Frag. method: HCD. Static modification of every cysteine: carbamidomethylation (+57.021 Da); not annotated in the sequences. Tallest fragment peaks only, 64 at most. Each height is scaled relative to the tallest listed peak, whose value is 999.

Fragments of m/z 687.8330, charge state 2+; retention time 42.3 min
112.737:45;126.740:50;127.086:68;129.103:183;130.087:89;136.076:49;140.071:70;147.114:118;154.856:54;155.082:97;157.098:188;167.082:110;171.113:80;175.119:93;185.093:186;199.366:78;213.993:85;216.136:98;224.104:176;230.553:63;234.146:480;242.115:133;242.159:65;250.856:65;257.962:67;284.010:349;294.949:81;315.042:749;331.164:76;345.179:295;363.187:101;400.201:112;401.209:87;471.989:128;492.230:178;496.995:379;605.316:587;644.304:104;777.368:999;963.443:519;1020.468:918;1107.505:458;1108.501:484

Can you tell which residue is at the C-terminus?
Lysine, written K.

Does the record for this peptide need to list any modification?
Negative.

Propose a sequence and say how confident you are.
LGPSGWGDLEESK
P(correct): 99%

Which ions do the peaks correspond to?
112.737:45 ?;126.740:50 ?;127.086:68 int. GP-CO;129.103:183 y1-H2O;130.087:89 y1-NH3;136.076:49 ?;140.071:70 ?;147.114:118 y1;154.856:54 ?;155.082:97 int. GP;157.098:188 int. PS-CO;167.082:110 int. PS-H2O;171.113:80 b2;175.119:93 ?;185.093:186 int. PS;199.366:78 ?;213.993:85 ?;216.136:98 y2-H2O;224.104:176 int. GPS-H2O;230.553:63 ?;234.146:480 y2;242.115:133 int. GPS;242.159:65 ?;250.856:65 ?;257.962:67 ?;284.010:349 ?;294.949:81 ?;315.042:749 ?;331.164:76 ?;345.179:295 y3-H2O;363.187:101 y3;400.201:112 ?;401.209:87 ?;471.989:128 ?;492.230:178 y4;496.995:379 ?;605.316:587 y5;644.304:104 ?;777.368:999 y7;963.443:519 y8;1020.468:918 y9;1107.505:458 y10;1108.501:484 y10 isotope

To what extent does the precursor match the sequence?
Calculation gives m/z 687.8304, hence an error of +3.7 ppm.

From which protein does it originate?
Zinc transporter ZIP5 (SLC39A5, Q6ZMH5), residues 112 to 124.